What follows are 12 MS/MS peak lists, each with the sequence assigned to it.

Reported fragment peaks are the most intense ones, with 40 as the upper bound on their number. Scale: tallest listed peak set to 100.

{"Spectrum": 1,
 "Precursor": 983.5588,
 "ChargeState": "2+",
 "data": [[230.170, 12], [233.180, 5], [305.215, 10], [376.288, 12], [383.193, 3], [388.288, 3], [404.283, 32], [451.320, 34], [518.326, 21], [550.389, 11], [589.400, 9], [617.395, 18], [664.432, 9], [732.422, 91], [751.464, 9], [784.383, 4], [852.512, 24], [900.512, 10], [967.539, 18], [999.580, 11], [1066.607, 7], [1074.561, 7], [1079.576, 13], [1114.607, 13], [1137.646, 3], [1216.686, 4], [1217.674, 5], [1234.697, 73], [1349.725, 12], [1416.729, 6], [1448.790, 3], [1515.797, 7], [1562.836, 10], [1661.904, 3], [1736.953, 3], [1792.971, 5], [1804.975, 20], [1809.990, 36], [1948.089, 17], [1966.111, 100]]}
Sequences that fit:
- (tmtpro)-VNVDPAVDTSNVK(tmtpro) (99%)
Formula: C73[13C]14H146N18[15N]4O28
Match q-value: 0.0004
Order taken from the database: none
Fragment annotation: whole tag at 305.215 | a(1) at 376.288 | internal VDPA at 383.193 | b(1) at 404.283 | y(1) at 451.320 | b(2) at 518.326 | y(2) at 550.389 | a(3) at 589.400 | b(3) at 617.395 | y(3) at 664.432 | b(4) at 732.422 | y(4) at 751.464 | y(5) at 852.512 | b(6) at 900.512 | y(6) at 967.539 | b(7) at 999.580 | y(7) at 1066.607 | b(8) at 1114.607 | y(8) at 1137.646 | y(9)-H2O at 1216.686 | y(9)-NH3 at 1217.674 | y(9) at 1234.697 | y(10) at 1349.725 | b(11) at 1416.729 | y(11) at 1448.790 | b(12) at 1515.797 | y(12) at 1562.836 | precursor at 1966.111

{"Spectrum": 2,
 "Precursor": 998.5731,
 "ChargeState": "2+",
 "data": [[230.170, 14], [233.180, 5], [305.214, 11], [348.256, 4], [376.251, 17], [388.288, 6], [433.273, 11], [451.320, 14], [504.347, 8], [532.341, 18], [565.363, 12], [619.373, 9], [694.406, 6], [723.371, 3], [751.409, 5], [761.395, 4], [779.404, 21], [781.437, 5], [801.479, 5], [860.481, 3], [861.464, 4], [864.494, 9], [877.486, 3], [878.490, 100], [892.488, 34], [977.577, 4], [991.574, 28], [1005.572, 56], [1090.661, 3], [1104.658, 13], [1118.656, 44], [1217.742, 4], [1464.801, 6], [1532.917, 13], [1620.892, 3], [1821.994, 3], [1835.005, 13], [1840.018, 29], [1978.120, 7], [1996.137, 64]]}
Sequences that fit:
- (tmtpro)-AGVSC(cam)IILPSENK(tmtpro) (99%)
Formula: C75[13C]14H152N18[15N]4O26S
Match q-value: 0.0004
Order taken from the database: none
Fragment annotation: whole tag at 305.214 | a(1) at 348.256 | b(1) at 376.251 | b(2) at 433.273 | y(1) at 451.320 | a(3) at 504.347 | b(3) at 532.341 | y(2) at 565.363 | b(4) at 619.373 | y(3) at 694.406 | a(5) at 751.409 | b(5)-H2O at 761.395 | b(5) at 779.404 | y(4) at 781.437 | y(5)-H2O at 860.481 | y(5)-NH3 at 861.464 | a(6) at 864.494 | y(5) at 878.490 | b(6) at 892.488 | a(7) at 977.577 | y(6) at 991.574 | b(7) at 1005.572 | a(8) at 1090.661 | y(7) at 1104.658 | b(8) at 1118.656 | y(8) at 1217.742 | y(10) at 1464.801 | y(12) at 1620.892 | precursor at 1996.137

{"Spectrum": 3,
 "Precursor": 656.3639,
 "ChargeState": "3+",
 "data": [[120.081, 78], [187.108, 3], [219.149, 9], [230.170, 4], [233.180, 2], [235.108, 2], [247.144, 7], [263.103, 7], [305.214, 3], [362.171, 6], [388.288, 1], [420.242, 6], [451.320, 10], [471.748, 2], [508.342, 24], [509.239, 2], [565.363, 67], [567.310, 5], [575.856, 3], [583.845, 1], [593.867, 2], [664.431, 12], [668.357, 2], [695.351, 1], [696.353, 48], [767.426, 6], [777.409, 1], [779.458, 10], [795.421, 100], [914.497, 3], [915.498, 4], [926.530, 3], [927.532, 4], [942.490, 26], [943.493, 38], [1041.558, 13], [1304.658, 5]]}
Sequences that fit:
- (tmtpro)-DFEVFVFDVGGK(tmtpro) (99%)
Formula: C81[13C]14H141N15[15N]4O25
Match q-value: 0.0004
Order taken from the database: none
Fragment annotation: immonium F at 120.081 | internal VF-CO at 219.149 | internal FD-CO at 235.108 | internal VF at 247.144 | internal FD at 263.103 | whole tag at 305.214 | internal VFD at 362.171 | b(1) at 420.242 | y(1) at 451.320 | y(2) at 508.342 | internal FVFD at 509.239 | y(3) at 565.363 | b(2) at 567.310 | y(4) at 664.431 | a(3) at 668.357 | b(3) at 696.353 | a(4) at 767.426 | b(4)-H2O at 777.409 | y(5) at 779.458 | b(4) at 795.421 | a(5) at 914.497 | y(6) at 926.530 | b(5) at 942.490 | b(6) at 1041.558

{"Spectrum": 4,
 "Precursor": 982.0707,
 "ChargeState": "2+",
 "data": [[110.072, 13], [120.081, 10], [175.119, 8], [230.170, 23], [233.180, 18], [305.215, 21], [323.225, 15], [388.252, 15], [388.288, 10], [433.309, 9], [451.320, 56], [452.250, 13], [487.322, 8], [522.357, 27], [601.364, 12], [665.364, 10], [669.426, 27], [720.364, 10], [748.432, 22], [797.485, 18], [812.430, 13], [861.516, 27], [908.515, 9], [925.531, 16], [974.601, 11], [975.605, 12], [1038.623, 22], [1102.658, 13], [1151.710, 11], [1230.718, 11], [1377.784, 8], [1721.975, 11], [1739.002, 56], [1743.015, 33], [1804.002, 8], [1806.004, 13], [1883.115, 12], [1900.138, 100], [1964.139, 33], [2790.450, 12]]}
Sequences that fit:
- (tmtpro)-M(ox)VNFLLQQFAK(tmtpro) (99%)
Formula: C79[13C]14H149N17[15N]4O22S
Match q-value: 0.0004
Order taken from the database: V2-N3, L6-Q7
Fragment annotation: immonium F at 120.081 | whole tag at 305.215 | y(1)-H2O at 433.309 | y(1) at 451.320 | b(1) at 452.250 | b(2)-CH4SO at 487.322 | y(2) at 522.357 | b(3)-CH4SO at 601.364 | b(3) at 665.364 | y(3) at 669.426 | b(4)-CH4SO at 748.432 | y(4) at 797.485 | b(4) at 812.430 | b(5)-CH4SO at 861.516 | y(5)-NH3 at 908.515 | b(6)-CH4SO at 974.601 | b(6)-CH4SO iso1 at 975.605 | y(6) at 1038.623 | b(7)-CH4SO at 1102.658 | y(7) at 1151.710 | b(8)-CH4SO at 1230.718 | b(9)-CH4SO at 1377.784

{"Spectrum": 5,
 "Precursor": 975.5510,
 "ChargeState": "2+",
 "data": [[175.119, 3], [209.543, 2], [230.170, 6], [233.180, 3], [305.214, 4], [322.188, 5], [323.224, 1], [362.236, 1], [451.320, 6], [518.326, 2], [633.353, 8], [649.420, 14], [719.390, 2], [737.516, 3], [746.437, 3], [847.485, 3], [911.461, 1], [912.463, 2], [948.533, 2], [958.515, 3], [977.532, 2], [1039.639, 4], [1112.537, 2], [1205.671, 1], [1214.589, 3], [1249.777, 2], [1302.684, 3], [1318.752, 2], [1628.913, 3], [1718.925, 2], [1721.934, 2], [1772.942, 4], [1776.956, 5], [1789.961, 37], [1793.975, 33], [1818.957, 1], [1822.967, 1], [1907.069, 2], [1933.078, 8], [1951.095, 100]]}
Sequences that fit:
- (tmtpro)-K(tmtpro)TSNPLSYEFR (90%)
Formula: C76[13C]14H142N18[15N]4O25
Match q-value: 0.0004
Order taken from the database: S3-N4, P5-L6, S7-E9
Fragment annotation: y(1) at 175.119 | whole tag at 305.214 | y(2) at 322.188 | b(1) at 737.516 | y(7) at 911.461 | b(4) at 1039.639 | y(9) at 1112.537 | b(6) at 1249.777 | b(9) at 1628.913

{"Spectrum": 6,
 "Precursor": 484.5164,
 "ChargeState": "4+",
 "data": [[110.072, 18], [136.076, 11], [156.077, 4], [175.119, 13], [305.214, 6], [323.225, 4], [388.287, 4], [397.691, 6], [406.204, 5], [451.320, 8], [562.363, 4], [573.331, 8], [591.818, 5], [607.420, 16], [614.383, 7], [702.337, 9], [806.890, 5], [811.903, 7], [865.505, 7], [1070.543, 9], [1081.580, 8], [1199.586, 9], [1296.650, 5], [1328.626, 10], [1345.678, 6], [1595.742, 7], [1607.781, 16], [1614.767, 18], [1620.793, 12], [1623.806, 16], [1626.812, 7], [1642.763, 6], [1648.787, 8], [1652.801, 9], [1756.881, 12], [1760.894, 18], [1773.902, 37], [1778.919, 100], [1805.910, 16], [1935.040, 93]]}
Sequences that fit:
- (tmtpro)-REYTSEEEK(tmtpro)R (99%)
Formula: C70[13C]14H137N19[15N]4O28
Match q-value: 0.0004
Order taken from the database: R1-Y3, S5-E6
Fragment annotation: immonium Y at 136.076 | y(1) at 175.119 | whole tag at 305.214 | a(2) at 562.363 | b(2)-NH3 at 573.331 | y(7)²⁺ at 591.818 | y(2) at 607.420 | y(4) at 865.505 | b(6) at 1070.543 | y(6) at 1081.580 | b(7) at 1199.586 | b(8) at 1328.626 | precursor at 1935.040

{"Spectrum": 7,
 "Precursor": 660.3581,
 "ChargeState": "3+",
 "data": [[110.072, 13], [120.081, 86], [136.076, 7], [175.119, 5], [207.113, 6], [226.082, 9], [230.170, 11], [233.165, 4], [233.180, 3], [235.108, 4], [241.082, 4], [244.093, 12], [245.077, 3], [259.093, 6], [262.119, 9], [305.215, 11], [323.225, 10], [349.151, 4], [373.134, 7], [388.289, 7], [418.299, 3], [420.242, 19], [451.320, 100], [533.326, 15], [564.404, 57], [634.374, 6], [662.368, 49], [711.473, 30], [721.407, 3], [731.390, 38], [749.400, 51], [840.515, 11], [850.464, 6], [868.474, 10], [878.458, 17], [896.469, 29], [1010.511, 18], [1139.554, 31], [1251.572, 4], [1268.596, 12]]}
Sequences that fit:
- (tmtpro)-DLESFNEEFLK(tmtpro) (99%)
Formula: C78[13C]14H141N15[15N]4O28
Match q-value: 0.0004
Order taken from the database: none
Fragment annotation: immonium F at 120.081 | internal SF-CO at 207.113 | internal NE-H2O at 226.082 | internal SF at 235.108 | internal EE-H2O at 241.082 | internal NE at 244.093 | internal EE at 259.093 | internal FN at 262.119 | whole tag at 305.215 | internal SFN at 349.151 | internal NEE at 373.134 | b(1) at 420.242 | y(1) at 451.320 | b(2) at 533.326 | y(2) at 564.404 | a(3) at 634.374 | b(3) at 662.368 | y(3) at 711.473 | a(4) at 721.407 | b(4)-H2O at 731.390 | b(4) at 749.400 | y(4) at 840.515 | a(5) at 868.474 | b(5)-H2O at 878.458 | b(5) at 896.469 | b(6) at 1010.511 | b(7) at 1139.554 | b(8)-NH3 at 1251.572 | b(8) at 1268.596

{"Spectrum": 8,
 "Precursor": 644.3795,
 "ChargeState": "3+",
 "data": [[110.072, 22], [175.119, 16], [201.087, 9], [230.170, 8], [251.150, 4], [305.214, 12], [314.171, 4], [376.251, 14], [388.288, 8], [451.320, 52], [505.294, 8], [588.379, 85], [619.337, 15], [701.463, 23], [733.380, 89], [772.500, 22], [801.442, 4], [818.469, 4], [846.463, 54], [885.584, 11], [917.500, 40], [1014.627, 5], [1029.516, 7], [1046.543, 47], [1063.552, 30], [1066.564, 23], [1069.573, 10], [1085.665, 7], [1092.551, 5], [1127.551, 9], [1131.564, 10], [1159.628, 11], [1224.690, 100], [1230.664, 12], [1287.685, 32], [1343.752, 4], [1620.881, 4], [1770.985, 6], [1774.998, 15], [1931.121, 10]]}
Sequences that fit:
- (tmtpro)-AENNLAELALHK(tmtpro) (99%)
Formula: C73[13C]14H145N19[15N]4O25
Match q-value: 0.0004
Order taken from the database: none
Fragment annotation: immonium H at 110.072 | internal AE at 201.087 | internal LH at 251.150 | whole tag at 305.214 | internal LAE at 314.171 | b(1) at 376.251 | y(1) at 451.320 | b(2) at 505.294 | y(2) at 588.379 | b(3) at 619.337 | y(3) at 701.463 | b(4) at 733.380 | y(4) at 772.500 | a(5) at 818.469 | b(5) at 846.463 | y(5) at 885.584 | b(6) at 917.500 | y(6) at 1014.627 | b(7)-NH3 at 1029.516 | b(7) at 1046.543 | y(7) at 1085.665 | b(8) at 1159.628 | b(9) at 1230.664 | b(10) at 1343.752 | precursor at 1931.121

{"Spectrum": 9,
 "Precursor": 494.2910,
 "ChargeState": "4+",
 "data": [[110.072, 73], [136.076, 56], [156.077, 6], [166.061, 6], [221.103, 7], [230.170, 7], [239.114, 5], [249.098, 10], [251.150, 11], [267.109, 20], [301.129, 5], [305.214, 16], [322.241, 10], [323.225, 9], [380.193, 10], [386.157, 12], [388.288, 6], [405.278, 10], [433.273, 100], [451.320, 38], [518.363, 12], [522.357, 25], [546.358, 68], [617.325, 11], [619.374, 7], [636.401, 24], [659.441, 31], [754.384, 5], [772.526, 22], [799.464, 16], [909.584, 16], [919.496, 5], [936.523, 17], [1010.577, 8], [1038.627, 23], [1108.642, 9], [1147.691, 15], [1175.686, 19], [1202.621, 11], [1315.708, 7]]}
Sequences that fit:
- (tmtpro)-QIIIHEHYNAK(tmtpro) (99%)
Formula: C78[13C]14H146N20[15N]4O23
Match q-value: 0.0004
Order taken from the database: none
Fragment annotation: immonium H at 110.072 | immonium Y at 136.076 | internal HE-CO at 239.114 | internal HE-H2O at 249.098 | internal IH at 251.150 | internal HE at 267.109 | internal HY at 301.129 | whole tag at 305.214 | internal IHE at 380.193 | a(1) at 405.278 | b(1) at 433.273 | y(1) at 451.320 | a(2) at 518.363 | y(2) at 522.357 | b(2) at 546.358 | y(3)-NH3 at 619.374 | y(3) at 636.401 | b(3) at 659.441 | b(4) at 772.526 | y(4) at 799.464 | b(5) at 909.584 | y(5)-NH3 at 919.496 | y(5) at 936.523 | b(6) at 1038.627 | a(7) at 1147.691 | b(7) at 1175.686 | y(7) at 1202.621 | y(8) at 1315.708

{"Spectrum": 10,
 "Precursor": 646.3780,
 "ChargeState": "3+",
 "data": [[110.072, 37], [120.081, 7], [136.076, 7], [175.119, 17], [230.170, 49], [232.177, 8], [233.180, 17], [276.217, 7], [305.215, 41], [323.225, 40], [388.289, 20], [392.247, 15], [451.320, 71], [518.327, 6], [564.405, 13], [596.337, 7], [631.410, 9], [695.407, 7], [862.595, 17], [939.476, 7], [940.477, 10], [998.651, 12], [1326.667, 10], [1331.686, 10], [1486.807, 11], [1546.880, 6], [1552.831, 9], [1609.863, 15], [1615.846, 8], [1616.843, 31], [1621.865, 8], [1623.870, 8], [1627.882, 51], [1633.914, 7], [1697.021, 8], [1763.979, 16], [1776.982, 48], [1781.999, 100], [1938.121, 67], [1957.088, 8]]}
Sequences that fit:
- (tmtpro)-SFGVEDK(tmtpro)DK(tmtpro) (99%)
Formula: C68[13C]21H144N14[15N]6O26
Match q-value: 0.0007
Order taken from the database: F2-G3, E5-D6, K7-D8
Fragment annotation: immonium F at 120.081 | whole tag at 305.215 | b(1) at 392.247 | y(1) at 451.320 | b(3) at 596.337 | b(4) at 695.407 | b(6) at 939.476 | y(3) at 998.651 | b(8) at 1486.807

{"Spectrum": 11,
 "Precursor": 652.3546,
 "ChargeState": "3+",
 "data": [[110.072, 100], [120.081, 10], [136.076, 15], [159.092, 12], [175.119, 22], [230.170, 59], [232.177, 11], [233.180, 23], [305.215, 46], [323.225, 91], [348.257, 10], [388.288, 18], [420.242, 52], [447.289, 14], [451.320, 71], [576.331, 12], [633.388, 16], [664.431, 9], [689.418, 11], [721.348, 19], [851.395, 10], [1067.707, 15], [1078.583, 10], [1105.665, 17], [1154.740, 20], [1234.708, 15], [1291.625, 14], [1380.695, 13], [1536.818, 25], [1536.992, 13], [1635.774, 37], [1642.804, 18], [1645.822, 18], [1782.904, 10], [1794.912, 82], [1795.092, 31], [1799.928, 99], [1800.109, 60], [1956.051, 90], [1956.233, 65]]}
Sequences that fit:
- (tmtpro)-DWDEIRGDNVK(tmtpro) (99%)
Formula: C73[13C]14H137N19[15N]4O27
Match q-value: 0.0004
Order taken from the database: W2-D3, I5-D8, N9-V10
Fragment annotation: immonium W at 159.092 | whole tag at 305.215 | b(1) at 420.242 | y(1) at 451.320 | y(3) at 664.431 | b(3) at 721.348 | y(7) at 1105.665 | y(8) at 1234.708 | b(8) at 1291.625

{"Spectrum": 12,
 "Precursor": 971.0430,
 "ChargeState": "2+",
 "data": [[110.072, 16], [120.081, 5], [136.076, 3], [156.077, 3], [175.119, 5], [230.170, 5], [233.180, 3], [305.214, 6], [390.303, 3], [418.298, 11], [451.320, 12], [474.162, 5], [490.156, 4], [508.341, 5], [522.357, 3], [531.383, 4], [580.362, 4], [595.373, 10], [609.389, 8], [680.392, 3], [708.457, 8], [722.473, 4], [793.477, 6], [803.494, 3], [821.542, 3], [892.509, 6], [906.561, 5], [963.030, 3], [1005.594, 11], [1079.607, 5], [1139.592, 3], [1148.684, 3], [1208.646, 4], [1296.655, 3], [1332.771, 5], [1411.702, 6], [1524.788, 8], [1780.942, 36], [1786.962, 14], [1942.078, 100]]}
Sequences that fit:
- (tmtpro)-LLNSAFEELVAFQR (90%)
Formula: C83[13C]7H142N20[15N]2O25
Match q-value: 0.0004
Order taken from the database: S4-A5, F6-E7, L9-Q13
Fragment annotation: immonium F at 120.081 | y(1) at 175.119 | whole tag at 305.214 | a(1) at 390.303 | b(1) at 418.298 | b(2) at 531.383 | b(5) at 803.494 | b(7) at 1079.607 | b(8) at 1208.646 | y(11) at 1296.655

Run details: In terms of species, the sample is from Python bivittatus. The peptides come from proteins digested with trypsin. Instrument of acquisition: Q Exactive HF-X. Charge deconvolution was applied to those fragments whose charge was readable.